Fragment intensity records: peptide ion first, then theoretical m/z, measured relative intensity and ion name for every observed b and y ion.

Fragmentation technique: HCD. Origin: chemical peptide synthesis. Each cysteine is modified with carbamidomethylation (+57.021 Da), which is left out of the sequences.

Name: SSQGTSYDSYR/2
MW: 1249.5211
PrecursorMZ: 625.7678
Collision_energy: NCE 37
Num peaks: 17
175.071 20 b2
175.119 35 y1
303.130 2 b3
338.182 12 y2
352.156 1 y5^2
360.151 6 b4
395.672 1 y6^2
425.214 100 y3
446.196 1 y7^2
461.199 1 b5
540.241 50 y4
703.305 39 y5
790.337 53 y6
891.384 29 y7
948.406 86 y8
1076.464 7 y9
1163.496 1 y10

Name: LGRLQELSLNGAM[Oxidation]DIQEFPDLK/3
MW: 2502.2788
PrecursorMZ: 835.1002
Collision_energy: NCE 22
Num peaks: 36
147.113 12 y1
260.197 15 y2
375.224 4 y3
449.261 8 b8^2
472.277 100 y4
505.803 7 b9^2
562.825 9 b10^2
568.357 9 b5
591.336 11 b11^2
619.345 42 y5
626.300 18 y10^2
626.854 11 b12^2
661.818 8 y11^2
690.329 9 y12^2
697.399 10 b6
700.372 16 b13^2
747.351 16 y13^2
748.388 37 y6
757.885 30 b14^2
803.893 9 y14^2
810.483 25 b7
814.427 32 b15^2
847.409 10 y15^2
876.446 50 y7
878.457 23 b16^2
897.515 20 b8
942.978 29 b17^2
989.530 15 y8
1010.599 24 b9
1016.512 25 b18^2
1104.557 21 y9
1122.552 8 b20^2
1124.642 10 b10
1251.593 23 y10
1379.651 10 y12
1493.694 8 y13

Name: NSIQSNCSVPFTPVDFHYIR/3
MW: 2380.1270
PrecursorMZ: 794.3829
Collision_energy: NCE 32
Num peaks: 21
175.119 18 y1
202.082 39 b2
288.203 5 y2
315.166 35 b3
425.714 4 y6^2
443.225 9 b4
451.266 9 y3
475.248 4 y7^2
523.775 44 y8^2
574.298 23 y9^2
588.325 15 y4
644.300 5 b6
696.359 32 y11^2
735.394 39 y5
745.893 5 y12^2
850.421 26 y6
949.489 11 y7
1046.542 100 y8
1147.589 20 y9
1294.658 9 y10
1391.711 98 y11

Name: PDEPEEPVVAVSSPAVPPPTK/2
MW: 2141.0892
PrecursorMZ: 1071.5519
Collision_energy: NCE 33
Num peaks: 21
147.113 4 y1
213.087 8 b2
248.160 2 y2
342.130 18 b3
345.213 10 y3
439.182 3 b4
442.266 26 y4
539.319 100 y5
568.225 7 b5
638.387 2 y6
697.268 17 b6
794.320 3 b7
806.477 4 y8
893.389 3 b8
980.541 3 y10
992.457 4 b9
1063.494 3 b10
1079.609 3 y11
1150.647 6 y12
1249.715 4 y13
1445.836 6 y15

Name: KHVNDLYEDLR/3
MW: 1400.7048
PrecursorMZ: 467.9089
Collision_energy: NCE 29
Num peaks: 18
175.119 14 y1
240.140 1 b4^2
266.161 6 b2
288.203 100 y2
297.653 28 b5^2
348.172 8 y5^2
354.195 6 b6^2
365.230 6 b3
403.230 33 y3
404.714 1 y6^2
479.272 3 b4
532.273 76 y4
594.299 45 b5
695.336 93 y5
707.383 33 b6
808.420 5 y6
870.447 4 b7
923.447 1 y7

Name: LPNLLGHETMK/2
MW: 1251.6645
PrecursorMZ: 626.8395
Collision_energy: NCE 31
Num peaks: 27
147.113 10 y1
211.144 9 b2
278.153 6 y2
325.187 36 b3
373.221 1 b7^2
379.201 9 y3
408.208 1 y7^2
437.743 2 b8^2
438.271 16 b4
464.750 2 y8^2
488.267 4 b9^2
508.244 7 y4
521.771 10 y9^2
551.355 3 b5
553.787 1 b10^2
570.298 100 y10^2
608.377 1 b6
645.302 8 y5
702.324 45 y6
745.436 2 b7
815.408 35 y7
874.478 2 b8
928.492 18 y8
975.526 3 b9
1042.535 27 y9
1106.566 2 b10
1139.588 6 y10

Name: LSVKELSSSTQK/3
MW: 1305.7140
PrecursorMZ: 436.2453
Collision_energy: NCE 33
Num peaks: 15
147.113 53 y1
201.123 75 b2
275.171 14 y2
376.219 29 y3
463.251 46 y4
504.272 100 y9^2
550.283 66 y5
553.806 27 y10^2
557.329 33 b5
597.322 87 y11^2
637.315 77 y6
670.413 14 b6
750.399 47 y7
879.442 70 y8
1007.537 26 y9

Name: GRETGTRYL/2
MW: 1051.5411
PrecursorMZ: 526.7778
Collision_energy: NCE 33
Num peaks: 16
132.102 16 y1
214.130 23 b2
295.165 30 y2
301.648 3 b6^2
343.172 14 b3
379.699 100 b7^2
444.220 10 b4
451.266 8 y3
461.230 17 b8^2
498.267 10 y8^2
501.242 13 b5
552.314 9 y4
602.289 19 b6
609.336 46 y5
710.383 62 y6
839.426 72 y7

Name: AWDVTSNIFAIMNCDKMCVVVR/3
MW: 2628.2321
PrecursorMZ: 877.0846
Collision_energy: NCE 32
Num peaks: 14
175.119 77 y1
258.124 76 b2
373.151 100 b3
632.355 49 y5
706.319 68 y11^2
763.395 34 y6
871.914 46 y14^2
891.490 36 y7
1079.517 46 y18^2
1280.591 44 y10
1411.631 67 y11
1524.715 42 y12
1595.752 34 y13
1742.821 44 y14

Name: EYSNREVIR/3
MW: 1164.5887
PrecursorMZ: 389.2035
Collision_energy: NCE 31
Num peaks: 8
175.119 17 y1
288.203 10 y2
336.711 11 y5^2
387.271 6 y3
393.733 23 y6^2
437.249 100 y7^2
516.314 5 y4
518.780 11 y8^2

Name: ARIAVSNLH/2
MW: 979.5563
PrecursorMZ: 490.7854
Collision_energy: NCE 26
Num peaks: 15
156.077 100 y1
228.146 2 b2
269.161 9 y2
356.709 3 b7^2
383.204 3 y3
412.267 1 b4
413.251 1 b8^2
470.236 5 y4
511.335 7 b5
569.304 3 y5
598.367 4 b6
640.341 4 y6
712.410 35 b7
753.425 6 y7
825.494 98 b8